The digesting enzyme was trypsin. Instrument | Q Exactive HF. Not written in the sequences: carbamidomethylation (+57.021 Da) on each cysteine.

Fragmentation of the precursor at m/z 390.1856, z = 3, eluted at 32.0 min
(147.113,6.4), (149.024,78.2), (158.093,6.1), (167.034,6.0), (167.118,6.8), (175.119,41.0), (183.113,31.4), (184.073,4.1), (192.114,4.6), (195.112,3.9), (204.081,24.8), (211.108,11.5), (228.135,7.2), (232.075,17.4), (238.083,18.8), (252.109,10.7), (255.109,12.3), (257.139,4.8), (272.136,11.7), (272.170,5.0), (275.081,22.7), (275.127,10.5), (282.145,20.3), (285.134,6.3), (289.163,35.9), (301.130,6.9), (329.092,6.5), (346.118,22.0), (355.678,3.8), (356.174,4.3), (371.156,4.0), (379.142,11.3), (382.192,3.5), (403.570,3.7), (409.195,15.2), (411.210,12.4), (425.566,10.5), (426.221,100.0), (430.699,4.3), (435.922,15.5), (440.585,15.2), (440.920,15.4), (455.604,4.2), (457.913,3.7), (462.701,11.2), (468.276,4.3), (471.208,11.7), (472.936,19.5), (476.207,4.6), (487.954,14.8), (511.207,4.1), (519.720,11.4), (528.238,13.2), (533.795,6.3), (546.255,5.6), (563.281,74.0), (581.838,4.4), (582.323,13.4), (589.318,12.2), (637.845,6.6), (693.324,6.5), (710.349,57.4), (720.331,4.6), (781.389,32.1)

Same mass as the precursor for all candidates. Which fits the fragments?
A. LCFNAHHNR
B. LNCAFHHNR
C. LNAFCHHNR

B, namely LNCAFHHNR.

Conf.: 99%
Fragment ions:
158.093  y1-NH3
175.119  y1
204.081  internal-CA-CO
211.108  b2-NH3
228.135  b2
232.075  internal-CA
252.109  internal-HN
257.139  internal-FH-CO
272.136  y2-NH3
275.081  internal-NC
275.127  internal-HH
282.145  y4++
285.134  internal-FH
289.163  y2
346.118  internal-NCA
355.678  y5++
356.174  internal-AFH
379.142  internal-CAF
409.195  y3-NH3
426.221  y3
462.701  y7-NH3++
471.208  y7++
519.720  y8-NH3++
528.238  y8++
546.255  y4-NH3
563.281  y4
693.324  y5-NH3
710.349  y5
781.389  y6